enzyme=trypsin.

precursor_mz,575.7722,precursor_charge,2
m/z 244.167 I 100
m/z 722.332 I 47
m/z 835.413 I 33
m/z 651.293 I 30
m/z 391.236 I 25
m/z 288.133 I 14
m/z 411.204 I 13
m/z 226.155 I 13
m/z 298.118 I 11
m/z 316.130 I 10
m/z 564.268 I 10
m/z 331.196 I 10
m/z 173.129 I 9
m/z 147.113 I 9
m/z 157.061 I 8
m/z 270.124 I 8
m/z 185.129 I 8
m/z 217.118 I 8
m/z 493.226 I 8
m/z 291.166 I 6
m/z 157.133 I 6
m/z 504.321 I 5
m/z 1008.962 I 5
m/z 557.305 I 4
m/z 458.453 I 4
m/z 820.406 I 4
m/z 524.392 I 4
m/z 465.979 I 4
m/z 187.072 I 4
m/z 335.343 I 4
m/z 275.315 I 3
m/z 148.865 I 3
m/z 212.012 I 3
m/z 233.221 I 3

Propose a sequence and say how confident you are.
{"EWLASASDGSK": "99%"}

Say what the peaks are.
{"y1": 147.113, "int LA-CO": 157.133, "int LA": 185.129, "y2-NH3": 217.118, "a2": 288.133, "y3": 291.166, "b2-H2O": 298.118, "b2": 316.130, "b3-H2O": 411.204, "y5": 493.226, "y6": 564.268, "y7": 651.293, "y8": 722.332, "y9": 835.413}

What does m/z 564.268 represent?
The peak at m/z 564.268 is assigned to y6, which represents the last 6 residues (ASDGSK), charge 1+.

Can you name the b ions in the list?
b2.

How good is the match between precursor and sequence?
The deviation from the calculated m/z of 575.7724 is -0.3 ppm.